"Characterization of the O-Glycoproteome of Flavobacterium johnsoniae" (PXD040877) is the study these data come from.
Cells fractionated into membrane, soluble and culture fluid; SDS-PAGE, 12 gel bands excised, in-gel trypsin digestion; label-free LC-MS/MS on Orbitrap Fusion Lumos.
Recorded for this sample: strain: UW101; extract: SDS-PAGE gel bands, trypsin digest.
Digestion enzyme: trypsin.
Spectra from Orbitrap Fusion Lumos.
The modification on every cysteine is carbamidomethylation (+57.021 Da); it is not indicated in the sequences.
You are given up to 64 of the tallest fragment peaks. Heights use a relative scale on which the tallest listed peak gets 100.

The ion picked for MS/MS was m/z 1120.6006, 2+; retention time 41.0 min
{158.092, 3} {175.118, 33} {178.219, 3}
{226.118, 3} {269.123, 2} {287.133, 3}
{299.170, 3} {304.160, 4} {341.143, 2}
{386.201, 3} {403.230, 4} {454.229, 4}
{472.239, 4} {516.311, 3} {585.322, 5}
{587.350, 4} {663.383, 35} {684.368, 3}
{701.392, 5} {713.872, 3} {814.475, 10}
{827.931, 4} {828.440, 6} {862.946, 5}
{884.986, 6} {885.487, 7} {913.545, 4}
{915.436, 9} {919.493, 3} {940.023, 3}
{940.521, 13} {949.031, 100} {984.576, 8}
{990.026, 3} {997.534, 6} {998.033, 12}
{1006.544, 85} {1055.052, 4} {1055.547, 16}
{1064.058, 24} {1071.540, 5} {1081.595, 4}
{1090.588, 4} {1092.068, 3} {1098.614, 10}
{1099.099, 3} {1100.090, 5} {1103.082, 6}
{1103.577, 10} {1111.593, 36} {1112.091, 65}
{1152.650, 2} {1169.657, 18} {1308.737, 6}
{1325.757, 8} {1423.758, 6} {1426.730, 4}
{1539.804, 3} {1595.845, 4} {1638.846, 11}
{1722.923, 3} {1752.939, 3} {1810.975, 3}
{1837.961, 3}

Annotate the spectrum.
y1 +R at 175.118, y2 +E at 304.160, y3 +V at 403.230, y4 +L at 516.311, y5 +A at 587.350, y6 +N at 701.392, y7 +L at 814.475, y8 +V at 913.545, y9 +A at 984.576, y10 +N at 1098.614, y11 +A at 1169.657, y12 +R at 1325.757, y12^2 at 663.383, y15^2 +SQD at 828.440, y16^2 +L at 884.986, y17^2 +K at 949.031, y18^2 +D at 1006.544, y19^2 +N(+0.98) at 1064.058, b4 at 472.239, b5 +L at 585.322, b8 +SQD at 915.436, b9 +R at 1071.540, b13 at 1426.730, b13^2 at 713.872, b14 +L at 1539.804, b16^2 +NA at 862.946, b17 +L at 1837.961, b17^2 at 919.493, y1-NH3 at 158.092, y2-NH3 at 287.133, y3-NH3 at 386.201, y6-NH3 at 684.368, y10-NH3 at 1081.595, y12-NH3 at 1308.737, y13-NH3 at 1423.758, y15-NH3 at 1638.846, y17-H2O^2 at 940.023, y17-NH3^2 at 940.521, y18-H2O^2 at 997.534, y18-NH3^2 at 998.033, y19-H2O^2 at 1055.052, y19-NH3^2 at 1055.547, b4-H2O at 454.229, precursor-H2O^2 at 1111.593, precursor-NH3^2 at 1112.091, int(LNA) at 299.170, y16^2+i at 885.487

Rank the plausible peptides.
IN(+0.98)DKLSQDRANAVLNALVER (prob. 99%)

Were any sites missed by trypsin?
2 skipped, after K4 and R9.